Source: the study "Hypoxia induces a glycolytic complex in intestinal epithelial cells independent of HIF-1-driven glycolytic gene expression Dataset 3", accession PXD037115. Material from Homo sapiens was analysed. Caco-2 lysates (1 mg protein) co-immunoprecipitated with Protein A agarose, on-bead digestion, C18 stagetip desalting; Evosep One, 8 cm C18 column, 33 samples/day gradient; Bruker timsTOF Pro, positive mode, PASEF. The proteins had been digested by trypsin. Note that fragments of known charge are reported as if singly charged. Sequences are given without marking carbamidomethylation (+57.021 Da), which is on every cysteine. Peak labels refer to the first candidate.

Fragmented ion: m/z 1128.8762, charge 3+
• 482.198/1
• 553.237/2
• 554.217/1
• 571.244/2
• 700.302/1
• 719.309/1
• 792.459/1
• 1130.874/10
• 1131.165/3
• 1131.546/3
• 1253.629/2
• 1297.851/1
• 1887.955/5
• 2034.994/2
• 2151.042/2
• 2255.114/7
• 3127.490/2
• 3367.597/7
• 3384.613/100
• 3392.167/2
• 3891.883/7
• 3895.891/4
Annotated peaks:
y7 792.459
y16 1887.955
y17 +M[+15.9949] 2034.994
y19++ +LN 1131.546
y26 3127.490
b5 571.244
b4-H2O 482.198
b5-H2O 553.237
b5-NH3 554.217
b6-H2O 700.302
parent 3384.613
Candidate: EQQNAFYEILNM[+15.9949]PNLNEEQRN[+0.9840]GFIQSLK - toss-up; EQQNAFYEILNM[+15.9949]PN[+0.9840]LNEEQRNGFIQSLK - long shot; EQQNAFYEILNM[+15.9949]PNLN[+0.9840]EEQRNGFIQSLK - long shot; EQQNAFYEILNM[+15.9949]PNLNEEQ[+0.9840]RNGFIQSLK - long shot
Localization is not certain.